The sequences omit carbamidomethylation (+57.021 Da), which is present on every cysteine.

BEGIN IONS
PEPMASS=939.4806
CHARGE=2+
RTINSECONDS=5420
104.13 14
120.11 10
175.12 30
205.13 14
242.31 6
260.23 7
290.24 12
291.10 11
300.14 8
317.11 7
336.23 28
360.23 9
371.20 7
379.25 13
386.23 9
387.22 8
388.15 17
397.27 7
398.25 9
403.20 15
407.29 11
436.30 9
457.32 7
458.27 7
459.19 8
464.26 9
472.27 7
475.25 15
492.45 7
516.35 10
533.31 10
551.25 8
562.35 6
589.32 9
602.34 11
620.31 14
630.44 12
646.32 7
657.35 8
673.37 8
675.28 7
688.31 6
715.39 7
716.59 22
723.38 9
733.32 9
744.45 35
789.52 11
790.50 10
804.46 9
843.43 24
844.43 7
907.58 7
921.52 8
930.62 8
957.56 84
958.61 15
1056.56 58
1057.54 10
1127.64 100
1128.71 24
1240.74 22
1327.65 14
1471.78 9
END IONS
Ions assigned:
175.12: y1+ +R
290.24: y2+ +D
403.20: y3+ +L
516.35: y4+ +L
630.44: y5+ +N
744.45: y6+ +N
843.43: y7+ +V
957.56: y8+ +N
1056.56: y9+ +V
1127.64: y10+ +A
1240.74: y11+ +I
1327.65: y12+ +S
1471.78: y14+ +GS
205.13: b2+ +FG
336.23: b3+ +M
407.29: b4+ +A
464.26: b5+ +G
551.25: b6+ +S
921.52: b10+
386.23: y3-NH3+
533.31: b6-H2O+
620.31: b7-H2O+
733.32: b8-H2O+
804.46: b9-H2O+
379.25: a4+
436.30: a5+
723.38: a8+
930.62: precursor-H2O++
104.13: immonium M
844.43: y7+ M+1
958.61: y8+ M+1
1057.54: y9+ M+1
1128.71: y10+ M+1
Peptide call: FGMAGSSIAVNVNNLLDR - very high, 99%
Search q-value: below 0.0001
Neutral mass: 1876.947 Da

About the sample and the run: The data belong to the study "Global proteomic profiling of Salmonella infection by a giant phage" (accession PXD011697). The sample under study is from Salmonella phage SPN3US. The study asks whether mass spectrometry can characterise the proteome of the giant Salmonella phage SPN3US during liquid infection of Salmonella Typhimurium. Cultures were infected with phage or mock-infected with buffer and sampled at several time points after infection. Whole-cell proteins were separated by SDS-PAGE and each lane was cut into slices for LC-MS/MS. Experimental condition: material: cells; medium: M9CA medium with glucose. For digestion, trypsin was used. The spectra were recorded on Orbitrap Fusion Lumos. The fragment scans are low resolution (about ±0.5 m/z).